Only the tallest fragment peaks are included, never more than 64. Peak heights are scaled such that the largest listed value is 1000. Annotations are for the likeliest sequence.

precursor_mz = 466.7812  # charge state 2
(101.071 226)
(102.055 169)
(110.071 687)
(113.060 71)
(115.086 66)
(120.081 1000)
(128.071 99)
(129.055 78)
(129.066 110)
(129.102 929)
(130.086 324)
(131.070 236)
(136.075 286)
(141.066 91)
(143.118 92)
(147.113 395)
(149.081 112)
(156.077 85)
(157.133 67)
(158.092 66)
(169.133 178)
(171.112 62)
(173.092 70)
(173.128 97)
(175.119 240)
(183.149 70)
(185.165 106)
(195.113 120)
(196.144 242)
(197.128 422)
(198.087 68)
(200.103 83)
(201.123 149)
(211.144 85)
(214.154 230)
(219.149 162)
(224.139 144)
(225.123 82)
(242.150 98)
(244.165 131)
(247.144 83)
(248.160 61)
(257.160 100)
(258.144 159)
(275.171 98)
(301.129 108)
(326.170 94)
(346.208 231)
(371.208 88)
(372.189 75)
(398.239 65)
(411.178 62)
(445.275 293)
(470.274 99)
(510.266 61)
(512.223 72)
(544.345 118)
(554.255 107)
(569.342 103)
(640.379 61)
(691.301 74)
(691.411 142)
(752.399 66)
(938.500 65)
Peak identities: y1 147.113, y2 275.171, y3 346.208, y4 445.275, y5 544.345, y6 691.411, b2 242.150, y1-H2O 129.102, y1-NH3 130.086, y2-H2O 257.160, y2-NH3 258.144, b2-H2O 224.139, b2-NH3 225.123, b3-H2O 371.208, b3-NH3 372.189, b4-H2O 470.274, b5-H2O 569.342, b6-H2O 640.379, a1 101.071, a2 214.154, VVAQ internal 398.239, imm F 120.081
Best candidate: QLFVVAQK
P(correct): 0.99
PTMs: none; Molecular formula: C44H73N11O11; Theoretical neutral mass: 931.5491 Da; Error: -1.3 ppm; Matched intensity: 48%; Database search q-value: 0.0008; Protein's organism: Mus musculus; Measured neutral mass: 931.548 Da

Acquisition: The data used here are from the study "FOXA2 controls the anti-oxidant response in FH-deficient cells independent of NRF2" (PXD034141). The specimen is from Mus musculus. The sample: strain: Fh1fl/fl cell line; material: cells; genotype: wild type (Fh1 floxed); time: 48 hours culture; extract: RIME immunoprecipitation, on-bead tryptic digest. The sample was digested using trypsin. The peptide ions were fragmented by HCD; the mass spectrometer was Q Exactive HF.